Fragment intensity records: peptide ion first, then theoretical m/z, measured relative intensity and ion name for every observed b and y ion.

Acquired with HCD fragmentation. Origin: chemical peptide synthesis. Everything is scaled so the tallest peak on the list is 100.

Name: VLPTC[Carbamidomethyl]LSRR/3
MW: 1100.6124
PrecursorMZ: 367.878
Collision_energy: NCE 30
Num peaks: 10
175.119 22 y1
213.160 9 b2
346.187 6 y5^2
396.711 26 y6^2
418.252 1 y3
445.237 100 y7^2
501.779 5 y8^2
531.336 1 y4
691.367 2 y5
792.414 3 y6

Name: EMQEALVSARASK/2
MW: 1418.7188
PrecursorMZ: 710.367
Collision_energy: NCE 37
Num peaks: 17
147.113 27 y1
234.145 17 y2
261.090 11 b2
305.182 5 y3
389.149 23 b3
461.283 5 y4
518.192 11 b4
532.320 18 y5
589.229 6 b5
619.352 92 y6
718.421 100 y7
831.505 87 y8
902.542 83 y9
1031.584 67 y10
1115.551 5 b10
1159.643 29 y11
1273.620 5 b12

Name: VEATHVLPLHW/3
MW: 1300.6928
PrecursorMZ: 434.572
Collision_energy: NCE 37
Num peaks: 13
205.097 24 y1
229.118 16 b2
342.156 100 y2
451.256 16 y7^2
455.240 10 y3
537.298 5 y9^2
538.262 45 b5
552.293 33 y4
637.330 9 b6
665.377 24 y5
750.414 4 b7
764.445 7 y6
901.504 4 y7

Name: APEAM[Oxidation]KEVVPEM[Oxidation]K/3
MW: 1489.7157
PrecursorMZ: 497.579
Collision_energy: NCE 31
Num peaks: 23
147.113 3 y1
169.097 9 b2
260.625 15 y4^2
294.148 22 y2
298.140 7 b3
322.657 1 b6^2
424.215 1 y7^2
486.247 2 b9^2
488.263 1 y8^2
516.212 3 b5
520.244 100 y4
561.780 2 y9^2
597.299 7 y10^2
619.312 16 y5
644.307 2 b6
661.820 10 y11^2
710.347 9 y12^2
718.380 8 y6
773.350 6 b7
847.423 5 y7
872.418 11 b8
971.487 2 b9
975.518 2 y8

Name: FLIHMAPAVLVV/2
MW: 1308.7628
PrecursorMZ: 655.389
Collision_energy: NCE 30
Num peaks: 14
118.086 3 y1
217.155 30 y2
261.160 2 b2
330.239 2 y3
405.720 2 b7^2
441.239 9 b8^2
490.773 22 b9^2
511.303 5 b4
547.315 5 b10^2
642.343 11 b5
713.380 39 b6
881.470 35 b8
980.539 100 b9
1093.623 59 b10

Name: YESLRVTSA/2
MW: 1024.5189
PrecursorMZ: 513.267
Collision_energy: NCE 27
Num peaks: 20
177.087 14 y2
278.135 2 y3
293.113 37 b2
325.169 1 b5^2
367.214 1 y7^2
374.703 1 b6^2
377.203 1 y4
380.145 4 b3
425.227 3 b7^2
431.735 1 y8^2
468.743 2 b8^2
493.229 1 b4
533.304 6 y5
646.388 8 y6
649.330 3 b5
733.420 100 y7
748.399 5 b6
849.446 12 b7
862.463 20 y8
936.479 2 b8

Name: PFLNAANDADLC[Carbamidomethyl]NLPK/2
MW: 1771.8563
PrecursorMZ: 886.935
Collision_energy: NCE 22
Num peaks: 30
147.113 2 y1
244.166 100 y2
245.128 57 b2
357.250 9 y3
358.213 44 b3
471.293 15 y4
472.255 34 b4
543.293 51 b5
614.330 28 b6
631.323 29 y5
708.333 4 y13^2
728.373 15 b7
744.407 30 y6
764.875 48 y14^2
838.409 15 y15^2
843.400 24 b8
859.434 29 y7
914.437 4 b9
930.471 46 y8
1029.464 22 b10
1045.498 30 y9
1142.548 16 b11
1159.541 71 y10
1230.578 89 y11
1301.615 39 y12
1302.578 13 b12
1415.658 76 y13
1416.621 23 b13
1528.742 30 y14
1529.705 55 b14

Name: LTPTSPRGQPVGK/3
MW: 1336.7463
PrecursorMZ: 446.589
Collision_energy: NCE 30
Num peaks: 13
147.113 10 y1
152.105 7 y3^2
204.134 22 y2
215.139 17 b2
400.255 7 y4
419.748 3 y8^2
463.264 18 y9^2
513.788 35 y10^2
562.315 100 y11^2
612.838 7 y12^2
838.489 5 y8
925.521 6 y9
1026.569 5 y10

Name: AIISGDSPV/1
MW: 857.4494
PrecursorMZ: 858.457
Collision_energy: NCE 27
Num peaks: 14
185.128 14 b2
215.139 70 y2
298.213 23 b3
302.171 22 y3
385.245 22 b4
417.198 2 y4
442.266 6 b5
474.219 6 y5
557.293 30 b6
561.251 55 y6
644.325 100 b7
674.336 27 y7
741.378 7 b8
787.420 1 y8

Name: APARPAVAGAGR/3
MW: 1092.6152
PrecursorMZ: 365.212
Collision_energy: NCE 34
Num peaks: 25
152.092 2 y3^2
169.097 14 b2
175.119 30 y1
180.603 2 y4^2
198.621 3 b4^2
216.122 5 y5^2
232.140 13 y2
247.148 30 b5^2
303.178 17 y3
332.200 6 b7^2
349.701 6 y8^2
360.199 97 y4
396.230 10 b9^2
396.235 10 b4
427.751 10 y9^2
431.236 100 y5
463.270 93 y10^2
493.288 51 b5
511.796 89 y11^2
530.305 10 y6
564.325 31 b6
601.342 6 y7
663.394 12 b7
698.394 42 y8
791.452 2 b9